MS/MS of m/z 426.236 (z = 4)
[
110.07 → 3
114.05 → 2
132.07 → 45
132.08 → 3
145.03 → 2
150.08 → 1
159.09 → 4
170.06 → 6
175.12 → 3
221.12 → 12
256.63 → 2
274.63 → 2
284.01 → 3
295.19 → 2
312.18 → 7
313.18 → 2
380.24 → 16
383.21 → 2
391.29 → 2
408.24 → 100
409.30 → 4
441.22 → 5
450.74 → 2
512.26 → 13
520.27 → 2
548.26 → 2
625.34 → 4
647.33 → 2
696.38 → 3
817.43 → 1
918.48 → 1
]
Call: WGALHVLGTAALAEHR
How sure: probable
Runners-up: nothing close
Cleavages seen: 6 of 15
Precursor neutral mass: 1700.915 Da
Fragment assignments: y1 175.12, y2 312.18, y3 441.22, y3 2+ 221.12, y4 512.26, y4 2+ 256.63, y5 625.34, y5 2+ 313.18, y6 696.38, imm. H 110.07, imm. W 159.09

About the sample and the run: Sample origin: Homo sapiens. Peptides were produced with trypsin as the protease. Ion dissociation was performed by HCD.